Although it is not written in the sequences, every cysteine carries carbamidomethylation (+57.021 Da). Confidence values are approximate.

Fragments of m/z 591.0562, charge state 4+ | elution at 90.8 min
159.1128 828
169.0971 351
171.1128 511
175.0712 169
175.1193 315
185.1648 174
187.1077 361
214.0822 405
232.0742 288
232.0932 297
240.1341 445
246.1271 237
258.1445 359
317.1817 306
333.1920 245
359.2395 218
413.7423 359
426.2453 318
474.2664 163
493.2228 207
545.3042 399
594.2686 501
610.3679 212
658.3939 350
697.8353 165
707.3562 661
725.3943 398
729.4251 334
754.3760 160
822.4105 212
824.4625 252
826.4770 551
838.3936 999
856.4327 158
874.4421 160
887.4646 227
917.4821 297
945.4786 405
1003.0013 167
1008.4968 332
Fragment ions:
| m/z | ion |
|---|---|
| 426.2453 | y4 |
| 610.3679 | y6 +AI |
| 725.3943 | y7 +D |
| 824.4625 | y8 +V |
| 887.4646 | y17^2+ |
| 1003.0013 | y19^2+ +AC |
| 171.1128 | b2 +GL |
| 258.1445 | b3 +S |
| 822.4105 | y16-NH3^2+ |
| 240.1341 | b3-H2O |
Proposed sequence: GLSVACLQSNHEGALVDAIHAAK
Chance of being right: 90%
Molecular formula: C100H165N31O33S
Monoisotopic mass: 2360.1907 Da
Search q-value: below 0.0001
Protein match: 3-dehydroquinate dehydratase (aroQ, Q5LRZ7)
Organism: Ruegeria pomeroyi
Order taken from the database: G1-L2, A5-C6, L7-L15, A18-I19, H20-K23
Probably mixed in: SSGLMLTCWK [z=2] - b2 175.0712, b3 232.0932, y2 333.1920, y3 493.2228, y4 594.2686, y5 707.3562, y6 838.3936, y8 1008.4968

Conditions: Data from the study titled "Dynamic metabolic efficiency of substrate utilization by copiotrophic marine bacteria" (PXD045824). The study covers Alteromonas macleodii and Ruegeria pomeroyi DSS-3. Recorded for this sample: strain: DSS-3; material: cells; medium: glucose + acetate. Digestion protease: trypsin. Spectra from Orbitrap Fusion.